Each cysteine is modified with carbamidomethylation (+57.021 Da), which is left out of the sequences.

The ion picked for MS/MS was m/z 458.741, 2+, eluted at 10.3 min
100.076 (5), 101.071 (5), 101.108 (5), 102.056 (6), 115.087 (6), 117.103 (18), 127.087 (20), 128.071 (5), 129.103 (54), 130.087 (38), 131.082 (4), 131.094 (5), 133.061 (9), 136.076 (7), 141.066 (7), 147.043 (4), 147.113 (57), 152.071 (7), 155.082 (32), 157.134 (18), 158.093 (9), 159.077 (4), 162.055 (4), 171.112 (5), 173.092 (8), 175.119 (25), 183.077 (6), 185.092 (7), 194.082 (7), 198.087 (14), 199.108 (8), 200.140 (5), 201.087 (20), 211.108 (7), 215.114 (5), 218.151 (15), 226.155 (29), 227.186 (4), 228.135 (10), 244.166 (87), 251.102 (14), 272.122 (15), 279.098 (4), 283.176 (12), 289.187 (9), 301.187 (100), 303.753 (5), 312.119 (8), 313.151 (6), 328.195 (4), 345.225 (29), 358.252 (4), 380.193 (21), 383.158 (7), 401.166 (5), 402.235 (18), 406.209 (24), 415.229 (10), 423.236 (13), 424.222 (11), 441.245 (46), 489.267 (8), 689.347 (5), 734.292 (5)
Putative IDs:
1) VQAEAEAAK: 0.99
Elemental formula: C38H65N11O15
Monoisotopic mass: 915.4662 Da
Explained intensity: 23%
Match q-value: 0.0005
Precursor neutral mass: 915.467 Da
Order not shown by the fragments: V1-Q2, A3-E4, A5-E6
Peak identities: 101.07 = imm(Q) | 101.11 = imm(K) | 102.06 = imm(E) | 129.10 = y1-H2O+ | 130.09 = y1-NH3+ | 147.11 = y1+ | 200.14 = a2+ | 211.11 = b2-NH3+ | 218.15 = y2+ | 228.14 = b2+ | 289.19 = y3+ | 489.27 = y5+ | 689.35 = y7+

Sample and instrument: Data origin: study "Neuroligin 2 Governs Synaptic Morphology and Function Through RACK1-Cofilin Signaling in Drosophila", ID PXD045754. Taxonomy: Drosophila melanogaster. The study asks how Drosophila Neuroligin 2 (DNlg2) controls F-actin assembly at the neuromuscular junction. Mass spectrometry was used to find DNlg2-interacting proteins. One experiment used GFP-Trap pull-down of EGFP-tagged DNlg2 against a GFP-only control. The other used GST pull-downs of the extracellular and intracellular DNlg2 fragments incubated with adult fly head lysate. Conditions of this sample: extract: affinity pull-down. Protein digestion was performed with trypsin. The instrument was Q Exactive, and the fragmentation method was HCD.